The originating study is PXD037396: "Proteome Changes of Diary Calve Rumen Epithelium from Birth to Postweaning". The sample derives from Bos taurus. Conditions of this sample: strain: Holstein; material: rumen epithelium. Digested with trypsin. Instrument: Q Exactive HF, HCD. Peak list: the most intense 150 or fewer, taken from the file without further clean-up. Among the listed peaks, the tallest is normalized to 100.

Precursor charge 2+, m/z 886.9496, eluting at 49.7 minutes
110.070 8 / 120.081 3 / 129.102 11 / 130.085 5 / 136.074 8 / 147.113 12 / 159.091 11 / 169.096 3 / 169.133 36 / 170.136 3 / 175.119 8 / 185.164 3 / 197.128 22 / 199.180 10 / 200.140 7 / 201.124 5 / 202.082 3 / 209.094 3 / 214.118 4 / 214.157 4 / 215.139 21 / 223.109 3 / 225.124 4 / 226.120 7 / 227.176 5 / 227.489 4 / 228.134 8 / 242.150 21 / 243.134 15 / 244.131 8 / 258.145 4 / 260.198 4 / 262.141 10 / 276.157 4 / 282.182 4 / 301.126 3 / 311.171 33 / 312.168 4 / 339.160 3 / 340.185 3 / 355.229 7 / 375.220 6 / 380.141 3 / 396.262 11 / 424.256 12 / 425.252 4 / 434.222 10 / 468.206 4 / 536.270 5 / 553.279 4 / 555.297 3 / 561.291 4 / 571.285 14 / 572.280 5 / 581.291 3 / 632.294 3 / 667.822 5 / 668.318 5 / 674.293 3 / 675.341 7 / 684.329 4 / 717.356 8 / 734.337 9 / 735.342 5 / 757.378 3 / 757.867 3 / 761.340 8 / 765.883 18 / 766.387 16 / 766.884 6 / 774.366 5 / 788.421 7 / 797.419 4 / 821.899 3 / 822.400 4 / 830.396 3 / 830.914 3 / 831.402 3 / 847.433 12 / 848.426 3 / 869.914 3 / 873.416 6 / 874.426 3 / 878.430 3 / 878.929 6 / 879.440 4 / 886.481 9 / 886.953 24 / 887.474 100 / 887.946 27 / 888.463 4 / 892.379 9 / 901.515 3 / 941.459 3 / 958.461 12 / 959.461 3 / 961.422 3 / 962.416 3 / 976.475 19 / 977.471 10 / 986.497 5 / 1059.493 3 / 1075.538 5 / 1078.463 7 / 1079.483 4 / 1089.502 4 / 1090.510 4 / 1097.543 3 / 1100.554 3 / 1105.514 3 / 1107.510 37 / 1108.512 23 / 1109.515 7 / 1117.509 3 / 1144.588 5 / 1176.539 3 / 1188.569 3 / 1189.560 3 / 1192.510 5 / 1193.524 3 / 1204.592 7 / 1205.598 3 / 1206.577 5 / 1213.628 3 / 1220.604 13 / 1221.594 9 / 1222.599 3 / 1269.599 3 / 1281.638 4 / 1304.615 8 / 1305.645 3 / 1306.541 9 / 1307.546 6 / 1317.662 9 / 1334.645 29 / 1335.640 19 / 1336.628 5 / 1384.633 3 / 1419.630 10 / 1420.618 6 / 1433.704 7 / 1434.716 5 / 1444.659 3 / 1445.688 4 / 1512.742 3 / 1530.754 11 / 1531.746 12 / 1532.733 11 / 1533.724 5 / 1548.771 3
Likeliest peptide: LEPVNIMELYHSAEK (99%)
Modified residues: none; Elemental formula: C79H125N19O25S; Cleavages seen: 13 of 14; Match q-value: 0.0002; Precursor neutral mass: 1771.885 Da; Stretches of unproven order: S12-A13
Annotated peaks: y1+ (147.113) | y2+ (276.157) | y4+ (434.222) | y5+ (571.285) | y6+ (734.337) | y7+ (847.433) | y8+ (976.475) | y9+ (1107.510) | y10+ (1220.604) | y11+ (1334.645) | y11++ (667.822) | y12+ (1433.704) | y12++ (717.356) | y13+ (1530.754) | y13++ (765.883) | y14++ (830.396) | b2+ (243.134) | b3+ (340.185) | b7+ (797.419) | y1-H2O+ (129.102) | y1-NH3+ (130.085) | y2-H2O+ (258.145) | y5-H2O+ (553.279) | y8-H2O+ (958.461) | y9-H2O+ (1089.502) | y13-H2O+ (1512.742) | y13-NH3++ (757.378) | y14-NH3++ (821.899) | b2-H2O+ (225.124) | b5-NH3+ (536.270) | a2+ (215.139) | precursor-NH3++ (878.430) | internal PVN (311.171) | internal PVNI (424.256) | internal PVNIM (555.297) | Imm-H (110.070) | Imm-Y (136.074) | y11++ iso1 (668.318) | y6+ iso1 (735.342) | y13++ iso1 (766.387) | y13++ iso2 (766.884) | y14-NH3++ iso1 (822.400) | precursor-NH3++ iso1 (878.929) | y8-H2O+ iso1 (959.461) | y8+ iso1 (977.471) | y9-H2O+ iso1 (1090.510) | y9+ iso1 (1108.512) | y9+ iso2 (1109.515) | y11+ iso1 (1335.640) | y12+ iso1 (1434.716) | y13+ iso1 (1531.746)
Further peaks fit a co-eluting peptide: ILDKC[Carbamidomethyl]NEIINWLDK, 2+, precursor 887.48. Ions: b2+ (227.176) | y2+ (262.141) | y3+ (375.220) | y5+ (675.341) | b7+ (873.416) | y7+ (901.515) | b8+ (986.497) | b10+ (1213.628)